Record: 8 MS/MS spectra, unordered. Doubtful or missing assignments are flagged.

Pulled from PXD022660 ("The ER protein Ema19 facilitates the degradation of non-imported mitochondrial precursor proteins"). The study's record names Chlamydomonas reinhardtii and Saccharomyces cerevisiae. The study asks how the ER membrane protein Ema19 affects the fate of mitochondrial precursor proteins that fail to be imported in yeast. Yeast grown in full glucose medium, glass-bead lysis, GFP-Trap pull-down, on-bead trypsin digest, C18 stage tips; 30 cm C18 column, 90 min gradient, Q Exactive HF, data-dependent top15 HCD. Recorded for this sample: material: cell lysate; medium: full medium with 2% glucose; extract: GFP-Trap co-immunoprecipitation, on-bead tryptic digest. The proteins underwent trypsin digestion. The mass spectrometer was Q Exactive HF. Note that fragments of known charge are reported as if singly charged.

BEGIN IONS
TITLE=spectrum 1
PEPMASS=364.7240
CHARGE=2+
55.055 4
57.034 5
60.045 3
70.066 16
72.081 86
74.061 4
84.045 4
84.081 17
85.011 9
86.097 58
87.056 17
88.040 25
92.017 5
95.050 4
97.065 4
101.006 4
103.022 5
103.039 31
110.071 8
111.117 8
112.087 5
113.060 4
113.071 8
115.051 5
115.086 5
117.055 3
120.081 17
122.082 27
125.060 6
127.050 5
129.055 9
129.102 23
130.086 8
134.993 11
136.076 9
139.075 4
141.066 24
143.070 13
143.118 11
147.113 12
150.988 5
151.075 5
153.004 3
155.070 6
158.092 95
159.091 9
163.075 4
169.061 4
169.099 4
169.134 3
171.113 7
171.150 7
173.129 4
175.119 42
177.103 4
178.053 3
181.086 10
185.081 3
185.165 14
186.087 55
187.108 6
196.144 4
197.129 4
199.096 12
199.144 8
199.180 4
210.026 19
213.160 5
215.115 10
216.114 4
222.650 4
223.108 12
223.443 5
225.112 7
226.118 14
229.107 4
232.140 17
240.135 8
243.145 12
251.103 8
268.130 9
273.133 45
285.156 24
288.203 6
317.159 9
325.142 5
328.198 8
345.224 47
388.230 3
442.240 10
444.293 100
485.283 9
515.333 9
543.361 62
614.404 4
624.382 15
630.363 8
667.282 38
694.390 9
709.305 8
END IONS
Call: NAVVLGR
Confidence: 90%
Stretches of unproven order: none
Assignments: 444.293 [y4] | 158.092 [a2] | 72.081 [imm(V)] | 543.361 [y5] | 86.097 [imm(L/I)] | 186.087 [b2] | 345.224 [y3] | 175.119 [y1] | 285.156 [b3] | 232.140 [y2] | 87.056 [a1] | 185.165 [VL-CO internal] | 143.118 [AV-CO internal] | 215.115 [y2-NH3] | 268.130 [b3-NH3] | 199.144 [VV internal] | 328.198 [y3-NH3] | 171.113 [AV internal] | 171.150 [VV-CO internal] | 112.087 [imm(R-NH3)] | 213.160 [VL internal] | 222.650 [y4^2] | 614.404 [y6] | 169.061 [b2-NH3]

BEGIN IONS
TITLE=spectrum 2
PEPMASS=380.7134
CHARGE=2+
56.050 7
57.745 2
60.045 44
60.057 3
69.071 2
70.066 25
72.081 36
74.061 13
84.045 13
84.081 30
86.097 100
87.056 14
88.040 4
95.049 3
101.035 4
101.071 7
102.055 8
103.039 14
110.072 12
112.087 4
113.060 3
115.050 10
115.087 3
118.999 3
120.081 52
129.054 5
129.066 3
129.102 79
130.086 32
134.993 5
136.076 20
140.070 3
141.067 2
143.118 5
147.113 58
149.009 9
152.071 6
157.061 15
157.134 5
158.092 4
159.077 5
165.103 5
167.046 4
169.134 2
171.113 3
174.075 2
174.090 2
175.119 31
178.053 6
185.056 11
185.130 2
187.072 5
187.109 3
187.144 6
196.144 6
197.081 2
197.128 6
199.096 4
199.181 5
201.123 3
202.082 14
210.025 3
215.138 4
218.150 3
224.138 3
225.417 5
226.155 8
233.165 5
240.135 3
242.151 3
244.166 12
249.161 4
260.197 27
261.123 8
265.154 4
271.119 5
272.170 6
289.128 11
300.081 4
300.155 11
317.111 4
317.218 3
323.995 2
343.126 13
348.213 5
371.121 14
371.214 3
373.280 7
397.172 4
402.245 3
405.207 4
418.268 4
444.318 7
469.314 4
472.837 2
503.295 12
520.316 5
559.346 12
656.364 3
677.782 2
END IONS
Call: SNDALIK
Confidence: 60%
Assignments: 86.097 [imm(L/I)] | 129.102 [y1-H2O] | 147.113 [y1] | 60.045 [a1] | 130.086 [y1-NH3] | 84.081 [imm(K-NH3)] | 260.197 [y2] | 202.082 [b2] | 87.056 [imm(N)] | 371.121 [b4-NH3] | 559.346 [y5] | 185.056 [b2-NH3] | 300.155 [DAL internal] | 373.280 [y3] | 444.318 [y4] | 317.111 [b3] | 88.040 [imm(D)] | 300.081 [b3-NH3] | 656.364 [y6-NH3] | 174.090 [a2]

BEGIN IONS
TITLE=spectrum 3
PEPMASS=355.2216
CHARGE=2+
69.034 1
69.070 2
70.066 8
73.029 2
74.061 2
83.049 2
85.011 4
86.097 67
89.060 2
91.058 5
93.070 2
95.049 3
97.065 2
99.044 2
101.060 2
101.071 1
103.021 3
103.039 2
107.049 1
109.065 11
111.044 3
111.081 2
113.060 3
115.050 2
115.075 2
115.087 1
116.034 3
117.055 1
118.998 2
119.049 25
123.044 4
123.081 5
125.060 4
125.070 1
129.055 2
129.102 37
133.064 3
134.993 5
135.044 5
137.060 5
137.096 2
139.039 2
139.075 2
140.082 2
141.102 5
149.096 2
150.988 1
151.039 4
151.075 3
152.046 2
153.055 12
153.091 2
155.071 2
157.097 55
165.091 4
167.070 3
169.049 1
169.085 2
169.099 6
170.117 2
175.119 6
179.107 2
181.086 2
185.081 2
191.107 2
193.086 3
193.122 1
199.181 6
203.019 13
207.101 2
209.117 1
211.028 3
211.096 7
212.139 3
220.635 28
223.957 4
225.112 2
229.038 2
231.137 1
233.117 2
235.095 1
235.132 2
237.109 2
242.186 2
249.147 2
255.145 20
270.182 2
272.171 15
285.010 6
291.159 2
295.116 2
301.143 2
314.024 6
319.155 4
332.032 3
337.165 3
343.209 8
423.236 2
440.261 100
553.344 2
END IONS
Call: no confident match

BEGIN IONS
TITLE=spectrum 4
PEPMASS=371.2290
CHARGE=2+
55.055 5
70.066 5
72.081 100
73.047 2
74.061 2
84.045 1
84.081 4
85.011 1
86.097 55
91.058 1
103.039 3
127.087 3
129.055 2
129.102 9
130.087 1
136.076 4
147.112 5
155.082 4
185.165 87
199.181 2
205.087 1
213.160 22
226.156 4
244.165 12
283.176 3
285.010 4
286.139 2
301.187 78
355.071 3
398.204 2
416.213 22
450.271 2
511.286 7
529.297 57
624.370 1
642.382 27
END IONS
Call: VLIDGPK
Confidence: 95%
Stretches of unproven order: none
Assignments: 72.081 [imm(V)] | 185.165 [a2] | 301.187 [y3] | 529.297 [y5] | 86.097 [imm(L/I)] | 642.382 [y6] | 213.160 [b2] | 416.213 [y4] | 244.165 [y2] | 129.102 [y1-H2O] | 511.286 [y5-H2O] | 147.112 [y1] | 70.066 [imm(P)] | 226.156 [y2-H2O] | 84.081 [imm(K-NH3)] | 155.082 [GP internal] | 127.087 [GP-CO internal] | 283.176 [y3-H2O] | 398.204 [y4-H2O] | 286.139 [IDG internal] | 130.087 [y1-NH3] | 624.370 [y6-H2O]

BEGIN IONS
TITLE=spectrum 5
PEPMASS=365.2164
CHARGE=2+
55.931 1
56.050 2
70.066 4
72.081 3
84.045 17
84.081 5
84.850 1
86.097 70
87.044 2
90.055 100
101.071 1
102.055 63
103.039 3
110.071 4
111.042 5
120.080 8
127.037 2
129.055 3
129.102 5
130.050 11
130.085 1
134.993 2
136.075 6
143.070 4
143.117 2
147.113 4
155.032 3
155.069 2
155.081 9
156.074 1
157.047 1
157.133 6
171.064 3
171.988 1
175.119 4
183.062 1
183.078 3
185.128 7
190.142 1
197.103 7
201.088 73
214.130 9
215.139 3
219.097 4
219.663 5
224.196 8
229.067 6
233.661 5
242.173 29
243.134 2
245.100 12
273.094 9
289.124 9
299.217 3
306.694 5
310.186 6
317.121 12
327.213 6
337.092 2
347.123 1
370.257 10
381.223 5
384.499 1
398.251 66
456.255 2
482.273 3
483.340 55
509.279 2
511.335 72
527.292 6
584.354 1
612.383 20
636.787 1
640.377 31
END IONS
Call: GRLALEA
Confidence: 45%
Assignments: 90.055 [y1] | 201.088 [y2-H2O] | 511.335 [b5] | 86.097 [imm(L/I)] | 398.251 [b4] | 102.055 [imm(E)] | 483.340 [a5] | 640.377 [b6] | 612.383 [a6] | 84.045 [imm(E-H2O)] | 370.257 [a4] | 214.130 [b2] | 197.103 [b2-NH3] | 185.128 [LA internal] | 310.186 [b3-NH3] | 157.133 [LA-CO internal] | 327.213 [b3] | 381.223 [b4-NH3] | 219.097 [y2] | 299.217 [a3] | 215.139 [LE-CO internal] | 243.134 [LE internal]

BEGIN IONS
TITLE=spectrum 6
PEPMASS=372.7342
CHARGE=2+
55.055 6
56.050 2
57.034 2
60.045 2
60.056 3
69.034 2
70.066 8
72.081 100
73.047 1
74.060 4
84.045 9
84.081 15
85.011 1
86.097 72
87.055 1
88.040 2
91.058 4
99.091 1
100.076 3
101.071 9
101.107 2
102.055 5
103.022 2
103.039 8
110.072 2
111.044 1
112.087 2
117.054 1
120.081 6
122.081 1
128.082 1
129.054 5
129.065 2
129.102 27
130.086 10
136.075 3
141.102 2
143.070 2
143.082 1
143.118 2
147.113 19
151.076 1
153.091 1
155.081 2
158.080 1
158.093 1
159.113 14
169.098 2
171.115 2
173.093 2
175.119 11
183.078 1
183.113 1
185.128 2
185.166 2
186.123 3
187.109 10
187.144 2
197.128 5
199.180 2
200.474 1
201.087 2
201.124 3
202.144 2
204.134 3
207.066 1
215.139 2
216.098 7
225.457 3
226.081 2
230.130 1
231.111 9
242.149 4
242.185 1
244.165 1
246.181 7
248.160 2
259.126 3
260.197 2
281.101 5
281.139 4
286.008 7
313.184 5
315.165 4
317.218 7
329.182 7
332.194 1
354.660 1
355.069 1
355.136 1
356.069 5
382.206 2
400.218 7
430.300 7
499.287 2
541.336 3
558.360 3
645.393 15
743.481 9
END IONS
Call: VSQLAVK
Confidence: 85%
Stretches of unproven order: none
Assignments: 72.081 [imm(V)] | 86.097 [imm(L/I)] | 129.102 [y1-H2O] | 147.113 [y1] | 84.081 [imm(K-NH3)] | 645.393 [y6] | 159.113 [a2] | 187.109 [b2] | 130.086 [y1-NH3] | 84.045 [imm(Q-NH3)] | 101.071 [imm(Q)] | 246.181 [y2] | 329.182 [SQL internal] | 430.300 [y4] | 400.218 [SQLA internal] | 216.098 [SQ internal] | 317.218 [y3] | 313.184 [QLA internal] | 315.165 [b3] | 242.149 [QL internal] | 558.360 [y5] | 541.336 [y5-NH3] | 185.128 [LA internal] | 143.118 [AV-CO internal] | 101.107 [imm(K)] | 60.045 [imm(S)] | 171.115 [AV internal] | 169.098 [b2-H2O] | 499.287 [b5]

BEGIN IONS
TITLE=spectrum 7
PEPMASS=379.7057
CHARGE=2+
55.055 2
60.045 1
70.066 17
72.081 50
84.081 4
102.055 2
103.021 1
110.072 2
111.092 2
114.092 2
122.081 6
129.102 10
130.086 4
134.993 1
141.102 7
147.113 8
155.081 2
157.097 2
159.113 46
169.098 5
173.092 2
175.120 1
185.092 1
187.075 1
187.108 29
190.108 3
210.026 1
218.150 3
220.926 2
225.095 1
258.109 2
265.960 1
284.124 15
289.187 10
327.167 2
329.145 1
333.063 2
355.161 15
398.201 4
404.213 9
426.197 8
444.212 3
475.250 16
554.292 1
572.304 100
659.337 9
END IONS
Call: VSPADAAK
Confidence: 98%
Stretches of unproven order: none
Assignments: 572.304 [y6] | 72.081 [imm(V)] | 159.113 [a2] | 187.108 [b2] | 70.066 [imm(P)] | 475.250 [y5] | 284.124 [PAD internal] | 355.161 [PADA internal] | 289.187 [y3] | 129.102 [y1-H2O] | 659.337 [y7] | 404.213 [y4] | 147.113 [y1] | 426.197 [PADAA internal] | 169.098 [b2-H2O] | 84.081 [imm(K-NH3)] | 130.086 [y1-NH3] | 218.150 [y2] | 157.097 [SP-CO internal] | 258.109 [ADA internal] | 185.092 [SP internal] | 60.045 [imm(S)] | 329.145 [ADAA internal] | 554.292 [y6-H2O]

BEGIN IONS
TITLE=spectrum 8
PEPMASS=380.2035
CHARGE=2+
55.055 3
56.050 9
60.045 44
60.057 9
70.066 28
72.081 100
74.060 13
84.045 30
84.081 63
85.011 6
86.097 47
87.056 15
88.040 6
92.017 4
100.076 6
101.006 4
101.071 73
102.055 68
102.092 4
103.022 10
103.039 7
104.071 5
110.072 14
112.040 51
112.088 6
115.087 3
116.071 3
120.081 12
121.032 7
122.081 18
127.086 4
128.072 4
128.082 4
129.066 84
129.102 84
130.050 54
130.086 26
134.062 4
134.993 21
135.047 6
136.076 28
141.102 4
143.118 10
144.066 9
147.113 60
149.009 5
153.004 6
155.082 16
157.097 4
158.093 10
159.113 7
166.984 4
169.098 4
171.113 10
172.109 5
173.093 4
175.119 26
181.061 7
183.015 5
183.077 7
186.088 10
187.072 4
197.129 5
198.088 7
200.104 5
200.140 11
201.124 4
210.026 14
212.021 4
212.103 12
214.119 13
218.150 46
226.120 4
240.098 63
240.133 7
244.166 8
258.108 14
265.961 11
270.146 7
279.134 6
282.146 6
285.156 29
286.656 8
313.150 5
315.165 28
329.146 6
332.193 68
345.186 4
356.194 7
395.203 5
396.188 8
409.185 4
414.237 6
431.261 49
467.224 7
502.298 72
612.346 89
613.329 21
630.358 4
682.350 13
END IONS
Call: [Acetyl]-SQAVNAK
Confidence: 95%
Stretches of unproven order: none
Assignments: 72.081 [imm(V)] | 129.102 [y1-H2O] | 101.071 [imm(Q)] | 502.298 [y5] | 102.055 [a1] | 332.193 [y3] | 84.081 [imm(K-NH3)] | 240.098 [b2-H2O] | 147.113 [y1] | 130.050 [b1] | 431.261 [y4] | 218.150 [y2] | 60.045 [imm(S)] | 84.045 [imm(Q-NH3)] | 285.156 [AVN internal] | 315.165 [y3-NH3] | 130.086 [y1-NH3] | 613.329 [y6-NH3] | 87.056 [imm(N)] | 258.108 [b2] | 200.140 [y2-H2O] | 356.194 [AVNA internal] | 329.146 [b3] | 414.237 [y4-NH3] | 201.124 [y2-NH3] | 630.358 [y6]